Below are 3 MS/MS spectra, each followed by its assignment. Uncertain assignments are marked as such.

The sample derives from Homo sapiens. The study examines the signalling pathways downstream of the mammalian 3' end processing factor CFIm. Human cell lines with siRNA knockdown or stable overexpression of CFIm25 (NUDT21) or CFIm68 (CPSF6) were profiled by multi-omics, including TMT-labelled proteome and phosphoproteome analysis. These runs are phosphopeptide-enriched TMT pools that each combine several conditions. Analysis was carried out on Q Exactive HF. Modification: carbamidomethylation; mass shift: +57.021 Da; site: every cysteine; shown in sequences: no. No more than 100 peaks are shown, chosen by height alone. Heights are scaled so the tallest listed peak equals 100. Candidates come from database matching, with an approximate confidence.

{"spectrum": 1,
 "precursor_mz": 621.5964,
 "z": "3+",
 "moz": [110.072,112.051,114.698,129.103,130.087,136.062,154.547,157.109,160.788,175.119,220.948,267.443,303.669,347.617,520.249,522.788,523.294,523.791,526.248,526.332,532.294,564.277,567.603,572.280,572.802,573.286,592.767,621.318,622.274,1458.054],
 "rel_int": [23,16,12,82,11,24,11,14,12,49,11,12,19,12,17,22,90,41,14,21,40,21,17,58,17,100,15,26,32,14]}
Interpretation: no peptide assigned

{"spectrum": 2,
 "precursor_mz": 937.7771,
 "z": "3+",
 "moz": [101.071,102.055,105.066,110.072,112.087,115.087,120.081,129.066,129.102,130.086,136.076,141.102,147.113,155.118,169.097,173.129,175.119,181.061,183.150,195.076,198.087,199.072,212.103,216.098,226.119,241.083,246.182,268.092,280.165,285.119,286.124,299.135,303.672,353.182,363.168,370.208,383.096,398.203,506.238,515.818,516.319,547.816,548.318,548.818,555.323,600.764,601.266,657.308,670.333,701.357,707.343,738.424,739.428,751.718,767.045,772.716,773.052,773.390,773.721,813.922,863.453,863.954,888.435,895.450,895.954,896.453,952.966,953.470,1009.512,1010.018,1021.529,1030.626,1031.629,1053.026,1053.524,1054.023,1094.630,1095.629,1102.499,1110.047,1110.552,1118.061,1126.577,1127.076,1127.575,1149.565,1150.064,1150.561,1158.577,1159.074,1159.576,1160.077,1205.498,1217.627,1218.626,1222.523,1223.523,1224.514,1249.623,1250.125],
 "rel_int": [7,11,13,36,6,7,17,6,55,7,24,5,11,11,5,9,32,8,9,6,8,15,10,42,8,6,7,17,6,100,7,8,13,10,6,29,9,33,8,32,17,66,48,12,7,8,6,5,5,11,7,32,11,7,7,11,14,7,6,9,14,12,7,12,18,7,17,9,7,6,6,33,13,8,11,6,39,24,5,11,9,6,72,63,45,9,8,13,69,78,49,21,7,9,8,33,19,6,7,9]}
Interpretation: none found

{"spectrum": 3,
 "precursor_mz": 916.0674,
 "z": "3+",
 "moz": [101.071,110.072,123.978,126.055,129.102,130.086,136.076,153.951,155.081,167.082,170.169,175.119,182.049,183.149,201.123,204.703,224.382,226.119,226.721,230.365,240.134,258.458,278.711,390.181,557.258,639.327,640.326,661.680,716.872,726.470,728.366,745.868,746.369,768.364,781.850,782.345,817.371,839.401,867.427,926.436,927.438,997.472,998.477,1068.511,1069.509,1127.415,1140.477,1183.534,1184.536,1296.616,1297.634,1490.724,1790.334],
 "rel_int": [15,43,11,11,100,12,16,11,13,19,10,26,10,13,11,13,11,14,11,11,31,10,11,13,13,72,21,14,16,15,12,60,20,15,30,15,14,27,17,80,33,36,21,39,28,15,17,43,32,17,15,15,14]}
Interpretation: no peptide assigned